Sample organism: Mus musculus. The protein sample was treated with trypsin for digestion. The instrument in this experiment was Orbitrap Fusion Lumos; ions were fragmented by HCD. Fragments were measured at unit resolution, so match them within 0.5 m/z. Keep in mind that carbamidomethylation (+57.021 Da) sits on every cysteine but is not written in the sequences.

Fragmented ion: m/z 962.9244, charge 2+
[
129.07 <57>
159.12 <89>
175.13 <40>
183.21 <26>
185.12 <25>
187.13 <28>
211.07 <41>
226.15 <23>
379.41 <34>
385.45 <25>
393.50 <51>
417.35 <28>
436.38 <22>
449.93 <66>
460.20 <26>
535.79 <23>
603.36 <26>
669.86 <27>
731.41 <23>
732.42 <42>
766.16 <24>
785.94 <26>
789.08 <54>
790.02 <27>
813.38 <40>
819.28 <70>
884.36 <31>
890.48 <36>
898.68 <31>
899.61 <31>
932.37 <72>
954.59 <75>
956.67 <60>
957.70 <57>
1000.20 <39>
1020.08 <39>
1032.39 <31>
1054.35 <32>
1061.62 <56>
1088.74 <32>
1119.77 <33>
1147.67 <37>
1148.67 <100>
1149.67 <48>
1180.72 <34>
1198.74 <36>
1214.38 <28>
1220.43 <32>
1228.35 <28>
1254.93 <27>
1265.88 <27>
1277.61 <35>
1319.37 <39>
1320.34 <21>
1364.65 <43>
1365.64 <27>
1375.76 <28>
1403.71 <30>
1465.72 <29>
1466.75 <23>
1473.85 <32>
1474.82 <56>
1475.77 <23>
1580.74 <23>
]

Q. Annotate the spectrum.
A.
y10	1148.67
y8	932.37
y7	819.28
y9	1061.62
y10 isotope	1149.67
y12	1364.65
y6	732.42
y1	175.13
y11	1277.61
y15++	884.36
y13	1465.72
y3	417.35
y12 isotope	1365.64
y5	603.36
b4	460.20
y13 isotope	1466.75
y14	1580.74

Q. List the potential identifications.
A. TGWDTSESELSEGELER, very high, 99%